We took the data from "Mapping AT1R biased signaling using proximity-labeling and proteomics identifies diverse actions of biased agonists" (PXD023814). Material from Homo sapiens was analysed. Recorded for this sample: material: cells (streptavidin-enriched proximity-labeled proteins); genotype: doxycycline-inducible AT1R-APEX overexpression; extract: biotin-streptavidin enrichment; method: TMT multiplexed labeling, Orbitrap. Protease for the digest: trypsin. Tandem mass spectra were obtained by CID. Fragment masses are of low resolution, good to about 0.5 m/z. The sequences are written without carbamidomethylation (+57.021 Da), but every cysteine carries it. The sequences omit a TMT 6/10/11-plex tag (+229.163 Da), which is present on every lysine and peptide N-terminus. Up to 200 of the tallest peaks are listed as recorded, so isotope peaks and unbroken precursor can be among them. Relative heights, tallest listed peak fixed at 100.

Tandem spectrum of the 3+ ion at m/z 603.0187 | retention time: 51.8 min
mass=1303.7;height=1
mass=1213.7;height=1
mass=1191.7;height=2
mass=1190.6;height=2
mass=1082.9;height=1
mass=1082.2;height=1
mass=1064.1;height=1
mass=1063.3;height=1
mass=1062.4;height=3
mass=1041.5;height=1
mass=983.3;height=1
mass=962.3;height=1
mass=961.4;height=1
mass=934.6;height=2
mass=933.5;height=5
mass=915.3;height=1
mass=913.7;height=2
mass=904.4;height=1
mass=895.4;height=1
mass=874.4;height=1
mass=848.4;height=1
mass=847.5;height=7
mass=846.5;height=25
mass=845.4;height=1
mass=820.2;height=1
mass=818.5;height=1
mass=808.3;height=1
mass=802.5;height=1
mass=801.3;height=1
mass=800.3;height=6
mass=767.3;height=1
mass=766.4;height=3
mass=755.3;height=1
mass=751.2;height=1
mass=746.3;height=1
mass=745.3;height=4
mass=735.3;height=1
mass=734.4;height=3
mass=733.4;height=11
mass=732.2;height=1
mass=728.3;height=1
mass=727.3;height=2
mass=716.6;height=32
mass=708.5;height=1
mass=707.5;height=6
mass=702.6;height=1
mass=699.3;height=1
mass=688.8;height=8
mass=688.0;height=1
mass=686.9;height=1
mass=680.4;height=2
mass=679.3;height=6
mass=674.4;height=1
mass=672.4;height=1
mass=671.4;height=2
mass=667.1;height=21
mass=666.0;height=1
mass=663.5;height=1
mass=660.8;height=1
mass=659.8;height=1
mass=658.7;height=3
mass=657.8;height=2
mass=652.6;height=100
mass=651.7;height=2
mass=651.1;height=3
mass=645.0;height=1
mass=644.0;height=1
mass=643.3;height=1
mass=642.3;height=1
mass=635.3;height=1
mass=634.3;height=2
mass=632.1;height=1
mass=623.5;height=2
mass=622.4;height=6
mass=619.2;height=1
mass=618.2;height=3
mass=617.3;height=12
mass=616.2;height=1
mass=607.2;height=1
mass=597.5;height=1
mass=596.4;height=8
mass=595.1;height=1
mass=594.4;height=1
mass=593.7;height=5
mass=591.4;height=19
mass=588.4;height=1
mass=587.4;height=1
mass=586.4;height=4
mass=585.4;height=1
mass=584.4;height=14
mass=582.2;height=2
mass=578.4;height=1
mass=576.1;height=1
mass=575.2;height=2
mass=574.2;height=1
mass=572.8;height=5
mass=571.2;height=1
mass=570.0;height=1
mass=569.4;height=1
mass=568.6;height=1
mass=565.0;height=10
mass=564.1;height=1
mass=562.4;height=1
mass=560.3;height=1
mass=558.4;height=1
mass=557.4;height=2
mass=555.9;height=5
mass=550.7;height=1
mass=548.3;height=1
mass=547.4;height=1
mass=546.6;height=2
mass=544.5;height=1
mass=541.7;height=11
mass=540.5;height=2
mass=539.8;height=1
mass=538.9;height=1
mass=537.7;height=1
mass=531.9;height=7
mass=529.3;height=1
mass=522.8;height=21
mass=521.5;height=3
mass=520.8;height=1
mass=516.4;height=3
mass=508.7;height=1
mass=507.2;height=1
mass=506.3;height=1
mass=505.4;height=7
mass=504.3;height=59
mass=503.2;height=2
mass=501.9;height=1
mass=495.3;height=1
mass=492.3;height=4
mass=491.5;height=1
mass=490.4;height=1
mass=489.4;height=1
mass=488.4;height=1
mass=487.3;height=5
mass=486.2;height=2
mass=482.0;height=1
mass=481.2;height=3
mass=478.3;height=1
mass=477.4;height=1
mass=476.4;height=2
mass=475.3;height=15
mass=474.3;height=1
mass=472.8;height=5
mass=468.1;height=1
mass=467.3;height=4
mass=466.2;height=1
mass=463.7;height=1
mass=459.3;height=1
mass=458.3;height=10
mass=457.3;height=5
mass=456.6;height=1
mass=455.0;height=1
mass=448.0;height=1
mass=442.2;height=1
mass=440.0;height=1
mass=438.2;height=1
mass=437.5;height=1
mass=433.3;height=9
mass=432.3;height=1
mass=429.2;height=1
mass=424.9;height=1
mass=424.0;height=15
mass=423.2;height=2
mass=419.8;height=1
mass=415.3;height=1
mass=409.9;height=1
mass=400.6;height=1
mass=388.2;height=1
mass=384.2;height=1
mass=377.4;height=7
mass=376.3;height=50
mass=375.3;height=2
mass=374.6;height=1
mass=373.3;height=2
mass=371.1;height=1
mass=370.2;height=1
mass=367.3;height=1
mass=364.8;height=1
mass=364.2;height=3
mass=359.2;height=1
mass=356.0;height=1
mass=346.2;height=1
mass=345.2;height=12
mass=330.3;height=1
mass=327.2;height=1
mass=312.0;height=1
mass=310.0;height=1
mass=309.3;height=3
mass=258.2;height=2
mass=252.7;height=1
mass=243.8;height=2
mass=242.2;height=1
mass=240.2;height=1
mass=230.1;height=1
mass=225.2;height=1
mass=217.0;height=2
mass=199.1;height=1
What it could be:
1) EFQVISEQLQK - 99%
Molecular formula: C76[13C]8H137N17[15N]2O24
Calculated mass: 1806.0293 Da
Bond coverage: 8 of 10
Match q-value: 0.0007
Protein: Vasculin (GPBP1, Q86WP2)
Residues: 414-424
Species: Homo sapiens
Observed mass: 1806.034 Da
Fragment matches: 652.6 [b9++], 504.3 [y2+], 376.3 [y1+], 716.6 [b10++], 846.5 [b5+], 522.8 [b7-H2O++], 424.0 [b5++], 617.3 [b3-NH3+ or y3+], 733.4 [b4+], 458.3 [b6-H2O++], 847.5 [b5+ isotope], 505.4 [y2+ isotope], 377.4 [y1+ isotope], 531.9 [b7++], 707.5 [b10-H2O++], 933.5 [b6+], 745.3 [y4+], 467.3 [b6++], 734.4 [b4+ isotope], 481.2 [y6++], 1062.4 [b7+], 309.3 [y3++], 934.6 [b6+ isotope], 373.3 [y4++], 634.3 [b3+], 1063.3 [b7+ isotope], 746.3 [y4+ isotope], 635.3 [b3+ isotope]